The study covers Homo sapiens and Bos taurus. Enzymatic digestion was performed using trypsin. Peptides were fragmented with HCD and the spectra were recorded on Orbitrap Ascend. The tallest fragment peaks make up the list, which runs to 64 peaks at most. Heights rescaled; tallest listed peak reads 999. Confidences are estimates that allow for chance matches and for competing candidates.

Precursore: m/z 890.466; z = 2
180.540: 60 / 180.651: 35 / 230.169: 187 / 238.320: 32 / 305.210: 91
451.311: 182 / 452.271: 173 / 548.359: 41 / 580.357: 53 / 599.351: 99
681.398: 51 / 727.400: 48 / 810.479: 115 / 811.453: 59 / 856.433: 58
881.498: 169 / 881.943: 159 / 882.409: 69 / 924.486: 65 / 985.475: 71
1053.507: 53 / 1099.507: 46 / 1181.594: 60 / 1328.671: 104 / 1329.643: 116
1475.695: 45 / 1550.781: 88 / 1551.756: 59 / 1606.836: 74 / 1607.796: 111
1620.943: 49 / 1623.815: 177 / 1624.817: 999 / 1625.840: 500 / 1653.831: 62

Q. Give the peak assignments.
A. y1 (451.31) | y2 (580.36) | y3 (681.40) | y5 (924.49) | y7 (1181.59) | y8 (1328.67) | b2 (599.35) | b3 (727.40) | b4 (856.43) | b5 (985.48) | b8 (1329.64) | precursor-17(2+) (881.94)

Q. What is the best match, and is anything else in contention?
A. {"[TMTpro]-FFQEENTEK[TMTpro]": 0.99}

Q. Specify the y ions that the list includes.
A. y1, y2, y3, y5, y7 and y8.

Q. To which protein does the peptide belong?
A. 26S proteasome non-ATPase regulatory subunit 12 (PSMD12, O00232, Homo sapiens), residues 213 to 221; number of other genes with the same peptide: 1.

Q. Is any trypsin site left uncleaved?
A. No.

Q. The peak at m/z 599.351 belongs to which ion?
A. The m/z 599.351 peak is b2, meaning the first 2 residues (FF), charge 1+.